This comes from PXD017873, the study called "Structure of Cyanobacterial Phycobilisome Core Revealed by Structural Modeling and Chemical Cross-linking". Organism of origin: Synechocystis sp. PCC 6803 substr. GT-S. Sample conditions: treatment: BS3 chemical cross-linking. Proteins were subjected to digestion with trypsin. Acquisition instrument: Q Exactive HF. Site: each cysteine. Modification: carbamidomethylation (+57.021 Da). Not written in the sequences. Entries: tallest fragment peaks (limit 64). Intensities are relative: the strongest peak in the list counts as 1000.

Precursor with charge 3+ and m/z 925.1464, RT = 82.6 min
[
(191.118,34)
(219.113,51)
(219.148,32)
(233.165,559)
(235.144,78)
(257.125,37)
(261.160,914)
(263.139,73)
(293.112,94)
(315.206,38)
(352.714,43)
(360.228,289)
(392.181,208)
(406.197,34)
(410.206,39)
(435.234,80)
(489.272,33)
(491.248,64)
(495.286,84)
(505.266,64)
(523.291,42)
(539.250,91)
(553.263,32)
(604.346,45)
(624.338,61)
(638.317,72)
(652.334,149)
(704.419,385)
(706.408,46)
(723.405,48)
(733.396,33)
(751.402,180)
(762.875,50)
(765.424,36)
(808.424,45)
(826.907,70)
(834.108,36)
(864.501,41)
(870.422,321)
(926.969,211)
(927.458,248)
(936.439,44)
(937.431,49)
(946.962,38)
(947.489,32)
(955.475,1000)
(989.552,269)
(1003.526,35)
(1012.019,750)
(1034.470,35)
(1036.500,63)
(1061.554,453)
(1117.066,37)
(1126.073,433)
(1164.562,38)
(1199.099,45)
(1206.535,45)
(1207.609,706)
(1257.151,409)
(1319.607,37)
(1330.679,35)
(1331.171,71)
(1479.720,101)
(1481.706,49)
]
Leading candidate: LFVYEVIGLSQSTMTDGLDYPIRR
ID confidence: high
Modifications: none
Formula: C125H197N31O38S
Calculated monoisotopic mass: 2772.4157 Da
Source protein: Ferredoxin--NADP reductase (petH, Q55318)
Organism: Synechocystis sp.
Measured neutral mass: 2772.417 Da
Residues the ladder does not order: S12-D16, G17-D19, Y20-R24
Ion assignments:
[
(191.118,34) (n/a)
(219.113,51) (n/a)
(219.148,32) (n/a)
(233.165,559) (a(2))
(235.144,78) (VY-CO internal)
(257.125,37) (n/a)
(261.160,914) (b(2))
(263.139,73) (VY internal)
(293.112,94) (YE internal)
(315.206,38) (n/a)
(352.714,43) (y(5)^2)
(360.228,289) (b(3))
(392.181,208) (VYE internal)
(406.197,34) (n/a)
(410.206,39) (FVY internal)
(435.234,80) (n/a)
(489.272,33) (n/a)
(491.248,64) (VYEV internal)
(495.286,84) (n/a)
(505.266,64) (YEVI internal)
(523.291,42) (b(4))
(539.250,91) (FVYE internal)
(553.263,32) (n/a)
(604.346,45) (n/a)
(624.338,61) (a(5))
(638.317,72) (n/a)
(652.334,149) (b(5))
(704.419,385) (y(5))
(706.408,46) (n/a)
(723.405,48) (a(6))
(733.396,33) (b(6)-H2O)
(751.402,180) (b(6))
(762.875,50) (y(13)^2)
(765.424,36) (n/a)
(808.424,45) (n/a)
(826.907,70) (y(14)^2)
(834.108,36) (n/a)
(864.501,41) (n/a)
(870.422,321) (y(15)^2)
(926.969,211) (y(16)^2)
(927.458,248) (n/a)
(936.439,44) (n/a)
(937.431,49) (n/a)
(946.962,38) (y(17)-NH3^2)
(947.489,32) (n/a)
(955.475,1000) (y(17)^2)
(989.552,269) (y(8))
(1003.526,35) (n/a)
(1012.019,750) (y(18)^2)
(1034.470,35) (n/a)
(1036.500,63) (n/a)
(1061.554,453) (y(19)^2)
(1117.066,37) (y(20)-H2O^2)
(1126.073,433) (y(20)^2)
(1164.562,38) (n/a)
(1199.099,45) (y(21)-NH3^2)
(1206.535,45) (n/a)
(1207.609,706) (y(21)^2)
(1257.151,409) (n/a)
(1319.607,37) (n/a)
(1330.679,35) (y(23)^2)
(1331.171,71) (y(23)^2 13C)
(1479.720,101) (n/a)
(1481.706,49) (n/a)
]